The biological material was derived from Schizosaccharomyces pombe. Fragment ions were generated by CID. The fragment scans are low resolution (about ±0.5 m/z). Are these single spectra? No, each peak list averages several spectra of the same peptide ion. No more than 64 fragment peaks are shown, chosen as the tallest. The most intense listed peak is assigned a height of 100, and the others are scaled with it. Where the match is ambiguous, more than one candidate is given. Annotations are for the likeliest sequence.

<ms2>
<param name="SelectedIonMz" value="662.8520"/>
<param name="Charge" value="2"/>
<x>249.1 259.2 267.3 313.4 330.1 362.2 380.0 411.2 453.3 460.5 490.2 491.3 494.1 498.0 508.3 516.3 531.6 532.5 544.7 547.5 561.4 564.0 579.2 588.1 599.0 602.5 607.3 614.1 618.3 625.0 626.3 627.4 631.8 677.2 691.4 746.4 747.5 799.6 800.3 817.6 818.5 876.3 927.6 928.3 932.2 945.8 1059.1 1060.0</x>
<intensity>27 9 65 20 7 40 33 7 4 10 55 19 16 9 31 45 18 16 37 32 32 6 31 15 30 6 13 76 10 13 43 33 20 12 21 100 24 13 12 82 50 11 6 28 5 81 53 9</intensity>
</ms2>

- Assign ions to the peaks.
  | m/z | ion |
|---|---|
| 531.6 | y5 |
| 746.4 | y8 |
| 817.6 | y9 |
| 945.8 | y10 |
| 267.3 | b2 |
| 380.0 | b3 |
| 508.3 | b4 |
| 579.2 | b5 |
| 259.2 | y2-NH3 |
| 927.6 | y10-H2O |
| 249.1 | b2-H2O |
| 362.2 | b3-H2O |
| 490.2 | b4-H2O |
| 561.4 | b5-H2O |
| 747.5 | y8 M+1 |
| 818.5 | y9 M+1 |

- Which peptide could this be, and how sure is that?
  EHLQATGGGVVTR
Confidence: 99%
Other possibilities: none close